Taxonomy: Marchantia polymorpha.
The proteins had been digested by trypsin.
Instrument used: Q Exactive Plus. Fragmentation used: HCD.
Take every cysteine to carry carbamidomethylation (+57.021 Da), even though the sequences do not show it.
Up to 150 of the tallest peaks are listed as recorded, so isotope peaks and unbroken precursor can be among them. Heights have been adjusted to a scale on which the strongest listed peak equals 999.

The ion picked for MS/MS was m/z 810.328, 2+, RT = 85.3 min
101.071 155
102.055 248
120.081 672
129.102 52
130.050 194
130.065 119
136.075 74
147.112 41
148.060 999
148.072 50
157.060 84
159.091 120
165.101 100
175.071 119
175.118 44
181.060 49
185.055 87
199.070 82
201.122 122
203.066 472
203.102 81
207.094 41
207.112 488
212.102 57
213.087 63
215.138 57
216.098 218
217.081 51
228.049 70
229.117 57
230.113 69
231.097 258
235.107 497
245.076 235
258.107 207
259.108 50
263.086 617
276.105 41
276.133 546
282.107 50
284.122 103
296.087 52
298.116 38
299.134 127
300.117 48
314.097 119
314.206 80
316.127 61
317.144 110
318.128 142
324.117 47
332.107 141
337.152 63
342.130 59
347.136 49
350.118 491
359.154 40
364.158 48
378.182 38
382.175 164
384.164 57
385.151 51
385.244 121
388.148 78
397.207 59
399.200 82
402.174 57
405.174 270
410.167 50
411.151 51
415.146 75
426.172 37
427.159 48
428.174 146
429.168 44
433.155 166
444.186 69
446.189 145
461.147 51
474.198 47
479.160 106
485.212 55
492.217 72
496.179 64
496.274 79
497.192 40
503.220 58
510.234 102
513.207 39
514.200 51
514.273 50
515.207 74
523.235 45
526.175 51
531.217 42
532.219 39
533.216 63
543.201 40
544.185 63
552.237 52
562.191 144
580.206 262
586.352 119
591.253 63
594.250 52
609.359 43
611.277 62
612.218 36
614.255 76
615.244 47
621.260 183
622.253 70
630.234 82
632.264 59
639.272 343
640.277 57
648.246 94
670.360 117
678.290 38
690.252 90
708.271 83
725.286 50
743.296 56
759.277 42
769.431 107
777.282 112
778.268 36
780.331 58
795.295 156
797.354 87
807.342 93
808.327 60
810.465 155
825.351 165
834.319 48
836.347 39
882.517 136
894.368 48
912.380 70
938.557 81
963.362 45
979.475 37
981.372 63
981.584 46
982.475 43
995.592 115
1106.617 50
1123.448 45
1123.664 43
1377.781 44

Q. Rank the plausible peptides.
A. SFFQEWSQTESDE (99%)

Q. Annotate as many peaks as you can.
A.
  148.060 y1
  263.086 y2
  350.118 y3
  479.160 y4
  580.206 y5
  708.271 y6
  795.295 y7
  981.372 y8
  235.107 b2
  382.175 b3
  510.234 b4
  639.272 b5
  825.351 b6
  912.380 b7
  130.050 y1-H2O
  245.076 y2-H2O
  332.107 y3-H2O
  461.147 y4-H2O
  562.191 y5-H2O
  690.252 y6-H2O
  777.282 y7-H2O
  778.268 y7-NH3
  963.362 y8-H2O
  492.217 b4-H2O
  621.260 b5-H2O
  622.253 b5-NH3
  807.342 b6-H2O
  808.327 b6-NH3
  894.368 b7-H2O
  207.112 a2
  611.277 a5
  797.354 a6
  175.071 int(SD-CO)
  185.055 int(SD-H2O)
  199.070 int(ES-H2O)
  203.066 int(SD)
  203.102 int(TE-CO)
  212.102 int(QT-H2O)
  213.087 int(TE-H2O)
  216.098 int(SQ)
  217.081 int(ES)
  230.113 int(QT)
  231.097 int(TE)
  258.107 int(QE)
  276.133 int(FQ)
  298.116 int(EW-H2O)
  299.134 int(SQT-H2O)
  300.117 int(TES-H2O)
  316.127 int(EW)
  317.144 int(SQT)
  318.128 int(TES)
  359.154 int(QTE)
  384.164 int(WSQ-H2O)
  402.174 int(WSQ)
  405.174 int(FQE)
  426.172 int(QEW-H2O)
  433.155 int(TESD)
  444.186 int(QEW)
  446.189 int(SQTE)
  503.220 int(WSQT)
  531.217 int(QEWS)
  591.253 int(FQEW)
  101.071 imm(Q)
  102.055 imm(E)
  120.081 imm(F)
  159.091 imm(W)
  259.108 int(QE) 13C
  640.277 b5 13C
Probable second peptide in the scan: SLLAIQGPLAAPTLQK/2 at m/z 810.99, with y1 147.112, b2 201.122, b3 314.206, b4 385.244, y5 586.352, y9 938.557